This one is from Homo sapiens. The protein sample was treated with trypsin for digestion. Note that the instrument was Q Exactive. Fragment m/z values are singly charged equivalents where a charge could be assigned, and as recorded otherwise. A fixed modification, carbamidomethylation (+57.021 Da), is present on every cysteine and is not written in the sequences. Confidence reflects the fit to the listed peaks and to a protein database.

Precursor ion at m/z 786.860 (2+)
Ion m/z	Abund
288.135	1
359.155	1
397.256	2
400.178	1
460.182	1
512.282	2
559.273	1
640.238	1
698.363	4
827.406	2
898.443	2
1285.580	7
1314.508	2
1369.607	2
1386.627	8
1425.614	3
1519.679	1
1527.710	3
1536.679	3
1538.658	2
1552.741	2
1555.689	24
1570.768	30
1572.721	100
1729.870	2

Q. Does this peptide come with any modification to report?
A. No, nothing to report.

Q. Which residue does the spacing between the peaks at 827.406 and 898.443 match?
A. The step is 71.037; alanine (A) has residue mass 71.037 and matches it.

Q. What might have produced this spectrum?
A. WTGDNTAEWDHLK 99%

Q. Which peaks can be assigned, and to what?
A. b2 = 288.135; y3 = 397.256; b4 = 460.182; y4 = 512.282; y5 = 698.363; y6 = 827.406; y7 = 898.443; y11 = 1285.580; y12-NH3 = 1369.607; y12 = 1386.627